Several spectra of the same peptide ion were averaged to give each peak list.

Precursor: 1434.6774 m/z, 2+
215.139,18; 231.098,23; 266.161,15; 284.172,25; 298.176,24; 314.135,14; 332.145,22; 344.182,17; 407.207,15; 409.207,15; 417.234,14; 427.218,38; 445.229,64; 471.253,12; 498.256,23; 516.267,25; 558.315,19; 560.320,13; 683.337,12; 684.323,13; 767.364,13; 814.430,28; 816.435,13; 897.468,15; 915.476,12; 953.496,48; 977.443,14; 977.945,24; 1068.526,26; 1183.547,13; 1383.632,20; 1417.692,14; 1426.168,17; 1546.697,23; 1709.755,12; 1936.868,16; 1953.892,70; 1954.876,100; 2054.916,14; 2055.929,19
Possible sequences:
#1 ITTEIANATPFYYAEDDHQQYLHK [99%]
Monoisotopic mass: 2867.3402 Da | From protein: Peptide methionine sulfoxide reductase MsrA (msrA, P0A744) | Protein's organism: Escherichia coli | Stretches of unproven order: I1-T2, T3-E4, A6-A8, P10-F11, A14-E15, Y21-L22, H23-K24
Marked peaks:
* 1954.88 = y15+ iso1
* 1953.89 = y15+
* 445.23 = b4+
* 953.50 = y7+
* 427.22 = b4-H2O+
* 814.43 = b8+
* 1068.53 = y8+
* 284.17 = y2+
* 977.95 = y15++ iso1
* 298.18 = b3-H2O+
* 231.10 = internal TE
* 1546.70 = y12+
* 332.15 = internal TTE
* 1383.63 = y11+
* 2055.93 = y16+ iso1
* 558.32 = b5+
* 215.14 = b2+
* 344.18 = internal TEI
* 1426.17 = precursor-NH3++
* 1936.87 = y15-NH3+
* 266.16 = y2-H2O+
* 897.47 = b9-H2O+
* 314.14 = internal TTE-H2O
* 977.44 = y15++
* 417.23 = a4+
* 2054.92 = y16+
* 560.32 = y4+
* 1183.55 = y9+
* 816.44 = y6+
* 915.48 = b9+
* 1709.76 = y13+

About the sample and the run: Organism(s): Escherichia coli. Fragmentation type: HCD.